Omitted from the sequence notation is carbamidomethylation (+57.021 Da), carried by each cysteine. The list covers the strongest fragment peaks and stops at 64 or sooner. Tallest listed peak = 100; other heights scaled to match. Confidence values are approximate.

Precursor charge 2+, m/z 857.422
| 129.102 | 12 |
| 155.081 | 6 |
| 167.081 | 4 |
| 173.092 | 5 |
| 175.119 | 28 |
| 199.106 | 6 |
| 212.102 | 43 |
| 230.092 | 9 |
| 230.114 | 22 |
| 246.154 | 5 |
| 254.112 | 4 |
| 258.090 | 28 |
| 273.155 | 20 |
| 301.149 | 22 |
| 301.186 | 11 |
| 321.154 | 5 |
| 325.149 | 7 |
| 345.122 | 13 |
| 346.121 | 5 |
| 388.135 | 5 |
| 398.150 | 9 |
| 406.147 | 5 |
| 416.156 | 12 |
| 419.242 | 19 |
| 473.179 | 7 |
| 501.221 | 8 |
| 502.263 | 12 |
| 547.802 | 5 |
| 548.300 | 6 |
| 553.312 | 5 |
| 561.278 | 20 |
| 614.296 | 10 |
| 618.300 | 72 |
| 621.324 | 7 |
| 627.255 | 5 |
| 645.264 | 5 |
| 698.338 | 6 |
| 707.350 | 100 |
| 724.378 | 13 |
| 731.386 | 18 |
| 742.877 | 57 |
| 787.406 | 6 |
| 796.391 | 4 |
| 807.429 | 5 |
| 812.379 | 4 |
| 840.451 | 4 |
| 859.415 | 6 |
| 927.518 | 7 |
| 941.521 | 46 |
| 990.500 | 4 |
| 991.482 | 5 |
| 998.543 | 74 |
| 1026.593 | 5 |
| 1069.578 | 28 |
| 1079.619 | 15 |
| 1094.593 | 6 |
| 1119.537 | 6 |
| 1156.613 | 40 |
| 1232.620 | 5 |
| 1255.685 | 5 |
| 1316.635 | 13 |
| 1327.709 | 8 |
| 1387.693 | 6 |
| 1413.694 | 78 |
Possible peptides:
- ATGAPCSAGPLLGPSMAR - near certain, 99%
Calculated monoisotopic mass: 1712.8338 Da
Bonds covered: 13 of 17
Source protein: Host cell factor 1 (HCFC1, P51610)
Species: Homo sapiens
Observed mass: 1712.829 Da
Order taken from the database: A1-T2, P10-L11, P14-M16
Ions assigned:
| 129.102 | 12 | <n/a>
| 155.081 | 6 | <b_2-H2O>
| 167.081 | 4 | <n/a>
| 173.092 | 5 | <b_2>
| 175.119 | 28 | <y_1>
| 199.106 | 6 | <n/a>
| 212.102 | 43 | <b_3-H2O>
| 230.092 | 9 | <n/a>
| 230.114 | 22 | <b_3>
| 246.154 | 5 | <y_2>
| 254.112 | 4 | <n/a>
| 258.090 | 28 | <int. PC>
| 273.155 | 20 | <a_4>
| 301.149 | 22 | <b_4>
| 301.186 | 11 | <n/a>
| 321.154 | 5 | <n/a>
| 325.149 | 7 | <n/a>
| 345.122 | 13 | <int. PCS>
| 346.121 | 5 | <n/a>
| 388.135 | 5 | <n/a>
| 398.150 | 9 | <n/a>
| 406.147 | 5 | <n/a>
| 416.156 | 12 | <int. APCS>
| 419.242 | 19 | <n/a>
| 473.179 | 7 | <int. PCSAG>
| 501.221 | 8 | <n/a>
| 502.263 | 12 | <n/a>
| 547.802 | 5 | <n/a>
| 548.300 | 6 | <n/a>
| 553.312 | 5 | <n/a>
| 561.278 | 20 | <y_5>
| 614.296 | 10 | <n/a>
| 618.300 | 72 | <y_6>
| 621.324 | 7 | <n/a>
| 627.255 | 5 | <b_7-H2O>
| 645.264 | 5 | <b_7>
| 698.338 | 6 | <y_14-H2O++>
| 707.350 | 100 | <y_14++>
| 724.378 | 13 | <n/a>
| 731.386 | 18 | <y_7>
| 742.877 | 57 | <y_15++>
| 787.406 | 6 | <n/a>
| 796.391 | 4 | <n/a>
| 807.429 | 5 | <n/a>
| 812.379 | 4 | <n/a>
| 840.451 | 4 | <n/a>
| 859.415 | 6 | <n/a>
| 927.518 | 7 | <n/a>
| 941.521 | 46 | <y_9>
| 990.500 | 4 | <n/a>
| 991.482 | 5 | <n/a>
| 998.543 | 74 | <y_10>
| 1026.593 | 5 | <n/a>
| 1069.578 | 28 | <y_11>
| 1079.619 | 15 | <n/a>
| 1094.593 | 6 | <n/a>
| 1119.537 | 6 | <n/a>
| 1156.613 | 40 | <y_12>
| 1232.620 | 5 | <n/a>
| 1255.685 | 5 | <n/a>
| 1316.635 | 13 | <y_13>
| 1327.709 | 8 | <n/a>
| 1387.693 | 6 | <n/a>
| 1413.694 | 78 | <y_14>

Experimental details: The sample is from Homo sapiens. Experimental condition: strain: K562; treatment: none (nuclear proteome); extract: nuclear extract, FASP digest; method: label-free, SAX fractionation; fraction: SAX pH 11. Acquired with HCD fragmentation.